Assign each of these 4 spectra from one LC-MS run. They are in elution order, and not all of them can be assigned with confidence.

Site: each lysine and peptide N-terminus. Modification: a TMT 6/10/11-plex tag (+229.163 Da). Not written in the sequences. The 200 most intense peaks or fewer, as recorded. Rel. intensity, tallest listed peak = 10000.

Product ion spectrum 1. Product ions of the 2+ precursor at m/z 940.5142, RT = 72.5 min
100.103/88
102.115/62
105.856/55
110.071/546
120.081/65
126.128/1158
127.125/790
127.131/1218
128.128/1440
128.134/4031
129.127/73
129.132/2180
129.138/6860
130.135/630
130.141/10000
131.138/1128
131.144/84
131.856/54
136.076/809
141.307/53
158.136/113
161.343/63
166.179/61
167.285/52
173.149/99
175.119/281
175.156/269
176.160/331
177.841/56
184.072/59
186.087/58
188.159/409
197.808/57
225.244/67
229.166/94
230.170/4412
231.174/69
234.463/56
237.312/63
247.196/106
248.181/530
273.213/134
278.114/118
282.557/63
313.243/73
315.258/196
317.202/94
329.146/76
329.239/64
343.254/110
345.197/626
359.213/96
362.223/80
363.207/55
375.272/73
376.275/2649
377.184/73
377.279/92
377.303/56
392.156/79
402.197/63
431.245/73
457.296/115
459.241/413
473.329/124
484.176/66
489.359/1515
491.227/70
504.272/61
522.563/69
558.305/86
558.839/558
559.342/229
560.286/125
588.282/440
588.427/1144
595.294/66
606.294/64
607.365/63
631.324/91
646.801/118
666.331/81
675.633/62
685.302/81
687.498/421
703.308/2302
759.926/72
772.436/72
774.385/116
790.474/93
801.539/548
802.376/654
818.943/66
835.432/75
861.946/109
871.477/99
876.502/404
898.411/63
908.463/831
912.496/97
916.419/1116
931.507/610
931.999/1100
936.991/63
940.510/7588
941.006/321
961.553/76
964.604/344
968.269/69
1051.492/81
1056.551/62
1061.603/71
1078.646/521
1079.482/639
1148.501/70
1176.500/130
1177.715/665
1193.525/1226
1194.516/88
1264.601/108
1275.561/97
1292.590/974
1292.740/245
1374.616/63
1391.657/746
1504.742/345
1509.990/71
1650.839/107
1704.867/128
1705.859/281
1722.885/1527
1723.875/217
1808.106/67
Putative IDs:
1. N(deam)NEDVNYNVVLK | 99%
Chemical formula: C77[13C]8H136N18[15N]2O27
Theoretical neutral mass: 1879.0093 Da
Share of listed intensity explained: 85%
Bond coverage: 11 of 11
Peak identities: 126.128 (tag reporter) | 127.125 (tag reporter) | 127.131 (tag reporter) | 128.128 (tag reporter) | 128.134 (tag reporter) | 129.127 (tag reporter) | 129.132 (tag reporter) | 129.138 (tag reporter) | 130.135 (tag reporter) | 130.141 (tag reporter) | 131.138 (tag reporter) | 131.144 (tag reporter) | 136.076 (immonium Y) | 230.170 (whole tag) | 231.174 (whole tag isotope) | 278.114 (int NY) | 317.202 (a1+) | 329.146 (int DVN) | 345.197 (b1+) | 376.275 (y1+) | 377.184 (int VNY) | 377.279 (y1+ isotope) | 392.156 (int NYN) | 431.245 (a2+) | 459.241 (b2+) | 489.359 (y2+) | 491.227 (int VNYN) | 560.286 (a3+) | 588.282 (b3+) | 588.427 (y3+) | 685.302 (b4-H2O+) | 687.498 (y4+) | 703.308 (b4+) | 774.385 (a5+) | 801.539 (y5+) | 802.376 (b5+) | 898.411 (b6-H2O+) | 916.419 (b6+) | 931.507 (precursor-H2O++) | 931.999 (precursor-NH3++) | 940.510 (precursor++) | 941.006 (precursor++ isotope) | 964.604 (y6+) | 1051.492 (a7+) | 1078.646 (y7+) | 1079.482 (b7+) | 1176.500 (b8-NH3+) | 1177.715 (y8+) | 1193.525 (b8+) | 1264.601 (a9+) | 1275.561 (b9-NH3+) | 1292.590 (b9+) | 1292.740 (y9+) | 1391.657 (b10+) | 1504.742 (b11+)

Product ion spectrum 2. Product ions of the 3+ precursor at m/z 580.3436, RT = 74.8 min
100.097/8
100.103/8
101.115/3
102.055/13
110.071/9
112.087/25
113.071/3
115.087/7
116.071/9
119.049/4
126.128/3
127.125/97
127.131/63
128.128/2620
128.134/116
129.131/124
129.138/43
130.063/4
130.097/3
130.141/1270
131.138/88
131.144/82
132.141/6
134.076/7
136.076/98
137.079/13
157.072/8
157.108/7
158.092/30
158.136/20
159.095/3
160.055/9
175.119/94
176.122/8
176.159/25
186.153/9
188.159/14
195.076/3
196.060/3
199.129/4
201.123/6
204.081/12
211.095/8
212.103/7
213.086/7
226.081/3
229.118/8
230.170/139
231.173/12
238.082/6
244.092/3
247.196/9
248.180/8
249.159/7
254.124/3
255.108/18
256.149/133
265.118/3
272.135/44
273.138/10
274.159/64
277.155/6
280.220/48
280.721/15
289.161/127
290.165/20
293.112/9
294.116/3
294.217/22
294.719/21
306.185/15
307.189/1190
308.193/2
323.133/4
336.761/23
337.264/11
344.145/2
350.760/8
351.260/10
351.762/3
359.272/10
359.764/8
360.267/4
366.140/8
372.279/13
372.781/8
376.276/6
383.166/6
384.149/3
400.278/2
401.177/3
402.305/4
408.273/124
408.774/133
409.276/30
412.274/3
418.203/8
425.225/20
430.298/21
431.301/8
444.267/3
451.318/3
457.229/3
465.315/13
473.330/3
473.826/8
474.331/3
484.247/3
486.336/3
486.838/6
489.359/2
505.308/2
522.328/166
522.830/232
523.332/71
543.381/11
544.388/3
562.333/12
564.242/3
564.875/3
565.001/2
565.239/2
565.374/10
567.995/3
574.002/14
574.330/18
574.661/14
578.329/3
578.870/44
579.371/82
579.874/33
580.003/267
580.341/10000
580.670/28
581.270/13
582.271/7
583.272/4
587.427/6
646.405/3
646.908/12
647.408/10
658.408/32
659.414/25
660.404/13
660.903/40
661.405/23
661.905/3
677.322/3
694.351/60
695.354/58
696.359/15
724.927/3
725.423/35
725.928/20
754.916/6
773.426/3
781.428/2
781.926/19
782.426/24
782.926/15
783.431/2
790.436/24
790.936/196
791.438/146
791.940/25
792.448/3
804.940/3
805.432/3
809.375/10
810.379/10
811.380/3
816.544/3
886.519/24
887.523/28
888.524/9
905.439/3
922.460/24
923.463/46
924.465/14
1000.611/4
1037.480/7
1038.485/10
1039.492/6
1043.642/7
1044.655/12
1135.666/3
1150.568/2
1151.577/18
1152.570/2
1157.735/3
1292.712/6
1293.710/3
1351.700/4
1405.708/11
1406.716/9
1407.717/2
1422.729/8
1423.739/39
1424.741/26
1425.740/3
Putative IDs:
1. KLDLDLYENR isolated at M+2 | 99%
Chemical formula: C72[13C]8H131N17[15N]2O23
Theoretical neutral mass: 1735.9874 Da
Share of listed intensity explained: 33%
Bond coverage: 8 of 9
Peak identities: 102.055 (immonium E) | 112.087 (immonium R-NH3) | 126.128 (tag reporter) | 127.125 (tag reporter) | 127.131 (tag reporter) | 128.128 (tag reporter) | 128.134 (tag reporter) | 129.131 (tag reporter) | 129.138 (tag reporter) | 130.141 (tag reporter) | 131.138 (tag reporter) | 131.144 (tag reporter) | 132.141 (tag reporter isotope) | 136.076 (immonium Y) | 137.079 (immonium Y isotope) | 157.108 (y1-H2O+) | 158.092 (y1-NH3+) | 159.095 (y1-NH3+ isotope) | 175.119 (y1+) | 176.122 (y1+ isotope) | 230.170 (whole tag) | 231.173 (whole tag isotope) | 272.135 (y2-NH3+) | 273.138 (y2-NH3+ isotope) | 289.161 (y2+) | 290.165 (y2+ isotope) | 294.217 (b1++) | 294.719 (b1++ isotope) | 344.145 (int DLD) | 350.760 (b2++) | 351.260 (b2++ isotope) | 351.762 (b2++ 2nd isotope) | 401.177 (y3-NH3+) | 408.273 (b3++) | 408.774 (b3++ isotope) | 409.276 (b3++ 2nd isotope) | 418.203 (y3+) | 457.229 (int LDLD) | 522.328 (b5++) | 522.830 (b5++ isotope) | 523.332 (b5++ 2nd isotope) | 564.242 (y4-NH3+) | 587.427 (b1+) | 660.404 (b7++) | 660.903 (b7++ isotope) | 661.405 (b7++ 2nd isotope) | 661.905 (b7++ 3rd isotope) | 677.322 (y5-NH3+) | 694.351 (y5+) | 695.354 (y5+ isotope) | 696.359 (y5+ 2nd isotope) | 724.927 (b8++) | 725.423 (b8++ isotope) | 725.928 (b8++ 2nd isotope) | 773.426 (b9-NH3++) | 809.375 (y6+) | 810.379 (y6+ isotope) | 811.380 (y6+ 2nd isotope) | 905.439 (y7-NH3+) | 922.460 (y7+) | 923.463 (y7+ isotope) | 924.465 (y7+ 2nd isotope) | 1037.480 (y8+) | 1038.485 (y8+ isotope) | 1039.492 (y8+ 2nd isotope) | 1043.642 (b5+) | 1150.568 (y9+) | 1151.577 (y9+ isotope)

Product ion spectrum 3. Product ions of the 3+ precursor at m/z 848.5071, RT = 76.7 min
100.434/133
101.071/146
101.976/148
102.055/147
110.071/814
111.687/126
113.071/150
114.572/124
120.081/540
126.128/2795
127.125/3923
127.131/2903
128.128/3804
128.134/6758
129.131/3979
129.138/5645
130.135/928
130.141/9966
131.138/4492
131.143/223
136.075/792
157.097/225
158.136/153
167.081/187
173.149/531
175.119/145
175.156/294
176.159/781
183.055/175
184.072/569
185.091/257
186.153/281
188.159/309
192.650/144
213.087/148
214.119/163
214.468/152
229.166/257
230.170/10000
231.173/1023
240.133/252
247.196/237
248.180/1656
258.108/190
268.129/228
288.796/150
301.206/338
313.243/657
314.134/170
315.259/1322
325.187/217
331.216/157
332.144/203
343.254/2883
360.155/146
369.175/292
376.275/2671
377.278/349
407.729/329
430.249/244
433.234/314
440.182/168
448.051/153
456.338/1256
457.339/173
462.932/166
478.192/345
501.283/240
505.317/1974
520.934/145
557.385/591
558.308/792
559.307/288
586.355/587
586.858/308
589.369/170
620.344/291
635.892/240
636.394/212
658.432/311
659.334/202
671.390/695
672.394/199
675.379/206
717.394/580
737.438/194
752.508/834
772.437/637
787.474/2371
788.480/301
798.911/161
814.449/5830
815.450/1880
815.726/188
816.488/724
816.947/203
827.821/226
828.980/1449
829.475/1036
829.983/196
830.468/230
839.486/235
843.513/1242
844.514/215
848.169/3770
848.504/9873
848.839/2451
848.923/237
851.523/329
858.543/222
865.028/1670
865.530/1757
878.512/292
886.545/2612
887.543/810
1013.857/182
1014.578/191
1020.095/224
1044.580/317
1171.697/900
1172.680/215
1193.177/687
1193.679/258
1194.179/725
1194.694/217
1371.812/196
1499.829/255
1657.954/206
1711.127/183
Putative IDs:
1. IITTEVPSTTVKPPDEK isolated at M+1 | 99%
Chemical formula: C106[13C]12H199N22[15N]3O35
Theoretical neutral mass: 2541.4874 Da
Share of listed intensity explained: 82%
Bond coverage: 13 of 16
Peak identities: 102.055 (immonium E) | 126.128 (tag reporter) | 127.125 (tag reporter) | 127.131 (tag reporter) | 128.128 (tag reporter) | 128.134 (tag reporter) | 129.131 (tag reporter) | 129.138 (tag reporter) | 130.135 (tag reporter) | 130.141 (tag reporter) | 131.138 (tag reporter) | 131.143 (tag reporter) | 157.097 (int PS-CO) | 167.081 (int PS-H2O) | 185.091 (int PS) | 213.087 (int PD) | 230.170 (whole tag) | 231.173 (whole tag isotope) | 314.134 (int TTE-H2O) | 315.259 (a1+) | 332.144 (int TTE) | 343.254 (b1+) | 376.275 (y1+) | 377.278 (y1+ isotope) | 407.729 (y5++) | 456.338 (b2+) | 457.339 (b2+ isotope) | 505.317 (y2+) | 557.385 (b3+) | 586.355 (y6++) | 586.858 (y6++ isotope) | 620.344 (y3+) | 635.892 (y7++) | 636.394 (y7++ isotope) | 658.432 (b4+) | 717.394 (y4+) | 787.474 (b5+) | 788.480 (b5+ isotope) | 814.449 (y5+) | 815.450 (y5+ isotope) | 828.980 (y11++) | 829.475 (y11++ isotope) | 829.983 (y11++ 2nd isotope) | 843.513 (int PSTTVK) | 844.514 (int PSTTVK isotope) | 848.169 (precursor+++) | 848.504 (precursor+++ isotope) | 848.839 (precursor+++ 2nd isotope) | 858.543 (a6+) | 865.028 (b12++) | 865.530 (b12++ isotope) | 878.512 (y12++) | 886.545 (b6+) | 887.543 (b6+ isotope)

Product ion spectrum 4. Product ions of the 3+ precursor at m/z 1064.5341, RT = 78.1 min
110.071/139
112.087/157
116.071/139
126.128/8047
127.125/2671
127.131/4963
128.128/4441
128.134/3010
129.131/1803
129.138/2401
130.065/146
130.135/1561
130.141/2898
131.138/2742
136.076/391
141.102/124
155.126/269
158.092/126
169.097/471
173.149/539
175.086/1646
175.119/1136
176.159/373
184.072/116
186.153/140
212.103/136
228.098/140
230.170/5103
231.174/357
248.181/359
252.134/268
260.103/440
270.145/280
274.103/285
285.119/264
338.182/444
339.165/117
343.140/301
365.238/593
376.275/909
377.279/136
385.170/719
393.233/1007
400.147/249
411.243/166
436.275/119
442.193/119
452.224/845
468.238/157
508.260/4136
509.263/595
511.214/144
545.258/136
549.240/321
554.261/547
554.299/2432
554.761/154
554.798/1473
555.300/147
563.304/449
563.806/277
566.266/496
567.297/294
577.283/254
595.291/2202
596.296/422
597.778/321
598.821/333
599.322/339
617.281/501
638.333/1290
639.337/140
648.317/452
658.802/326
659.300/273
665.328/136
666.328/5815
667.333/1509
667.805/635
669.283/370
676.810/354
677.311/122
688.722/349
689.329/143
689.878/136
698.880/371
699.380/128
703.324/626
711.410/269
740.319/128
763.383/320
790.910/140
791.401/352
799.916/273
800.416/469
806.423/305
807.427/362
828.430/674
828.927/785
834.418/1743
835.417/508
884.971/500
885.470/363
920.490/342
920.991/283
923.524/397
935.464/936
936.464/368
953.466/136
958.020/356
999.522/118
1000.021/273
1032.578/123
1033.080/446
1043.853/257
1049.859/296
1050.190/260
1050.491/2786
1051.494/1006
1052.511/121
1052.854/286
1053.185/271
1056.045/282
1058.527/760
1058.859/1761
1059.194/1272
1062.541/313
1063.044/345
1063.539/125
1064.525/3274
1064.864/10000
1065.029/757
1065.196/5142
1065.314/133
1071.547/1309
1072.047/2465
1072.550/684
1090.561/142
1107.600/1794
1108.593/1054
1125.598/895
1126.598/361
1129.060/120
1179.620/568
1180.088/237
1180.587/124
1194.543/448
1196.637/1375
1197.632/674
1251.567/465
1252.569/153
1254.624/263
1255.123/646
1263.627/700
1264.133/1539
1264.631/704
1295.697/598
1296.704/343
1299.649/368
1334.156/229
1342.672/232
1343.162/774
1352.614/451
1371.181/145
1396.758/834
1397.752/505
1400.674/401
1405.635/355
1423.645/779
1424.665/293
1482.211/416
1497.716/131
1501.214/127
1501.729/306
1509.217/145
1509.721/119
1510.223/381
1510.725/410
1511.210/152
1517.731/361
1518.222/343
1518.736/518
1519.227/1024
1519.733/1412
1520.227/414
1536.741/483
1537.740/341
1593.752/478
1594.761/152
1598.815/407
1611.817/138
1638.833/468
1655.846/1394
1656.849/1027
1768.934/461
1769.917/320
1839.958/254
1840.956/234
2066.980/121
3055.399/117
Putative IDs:
1. YDSAPATDGSGTALGWTVAW(diox)KNNYR | 45%
2. YDSAPATDGSGTALGW(diox)TVAWKNNYR | 40%
3. something unlisted | 15%
The site of the modification is ambiguous.
Peak identities for the leading candidate: 112.087 (immonium R-NH3) | 126.128 (tag reporter) | 127.125 (tag reporter) | 127.131 (tag reporter) | 128.128 (tag reporter) | 128.134 (tag reporter) | 129.131 (tag reporter) | 129.138 (tag reporter) | 130.135 (tag reporter) | 130.141 (tag reporter) | 131.138 (tag reporter) | 136.076 (immonium Y) | 141.102 (int AP-CO) | 158.092 (y1-NH3+) | 169.097 (int AP) | 175.119 (y1+) | 230.170 (whole tag) | 231.174 (whole tag isotope) | 252.134 (int PAT-H2O) | 270.145 (int PAT) | 274.103 (int DSA) | 338.182 (y2+) | 365.238 (a1+) | 385.170 (int PATD) | 393.233 (b1+) | 442.193 (int PATDG) | 452.224 (y3+) | 508.260 (b2+) | 509.263 (b2+ isotope) | 549.240 (y4-NH3+) | 566.266 (y4+) | 567.297 (a3+) | 577.283 (b3-H2O+) | 595.291 (b3+) | 596.296 (b3+ isotope) | 638.333 (a4+) | 639.337 (a4+ isotope) | 648.317 (b4-H2O+) | 666.328 (b4+) | 667.333 (b4+ isotope) | 763.383 (b5+) | 790.910 (y10-H2O++) | 791.401 (y10-NH3++) | 799.916 (y10++) | 800.416 (y10++ isotope) | 806.423 (a6+) | 828.430 (y11++) | 828.927 (y11++ isotope) | 834.418 (b6+) | 835.417 (b6+ isotope) | 884.971 (y12++) | 885.470 (y12++ isotope) | 920.490 (y13++) | 920.991 (y13++ isotope) | 923.524 (y5+) | 935.464 (b7+) | 936.464 (b7+ isotope) | 999.522 (y15++) | 1000.021 (y15++ isotope) | 1050.491 (b8+) | 1051.494 (b8+ isotope) | 1058.527 (precursor-H2O+++) | 1058.859 (precursor-NH3+++) | 1059.194 (precursor-NH3+++ isotope) | 1062.541 (y17-H2O++) | 1063.044 (y17-H2O++ isotope) | 1063.539 (y17-H2O++ 2nd isotope) | 1064.525 (precursor+++) | 1064.864 (precursor+++ isotope) | 1065.196 (precursor+++ 2nd isotope) | 1071.547 (y17++) | 1072.047 (y17++ isotope) | 1072.550 (y17++ 2nd isotope) | 1129.060 (y18++) | 1194.543 (b10+) | 1251.567 (b11+) | 1252.569 (b11+ isotope) | 1254.624 (y21-H2O++) | 1255.123 (y21-NH3++) | 1263.627 (y21++) | 1264.133 (y21++ isotope) | 1264.631 (y21++ 2nd isotope) | 1334.156 (y23-NH3++) | 1342.672 (y23++) | 1352.614 (b12+) | 1405.635 (b13-H2O+) | 1423.645 (b13+) | 1536.741 (b14+) | 1537.740 (b14+ isotope) | 1593.752 (b15+) | 1594.761 (b15+ isotope) | 1598.815 (y10+) | 1638.833 (y11-NH3+) | 1655.846 (y11+) | 1656.849 (y11+ isotope) | 1768.934 (y12+) | 1839.958 (y13+) | 1840.956 (y13+ isotope)

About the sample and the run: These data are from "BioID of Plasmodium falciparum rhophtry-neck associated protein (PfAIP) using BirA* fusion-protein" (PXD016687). Material from Plasmodium falciparum was analysed. Sample details: material: schizont-infected erythrocytes; genotype: PfAIP-2xFKBP-GFP with mCherry-FRB-BirA* ligase; extract: streptavidin enrichment of biotinylated proteins; method: TMT labelling, nanoLC-MS/MS Q Exactive Plus, positive DDA; mixed samples: rapalog-treated and untreated. For digestion, trypsin was used.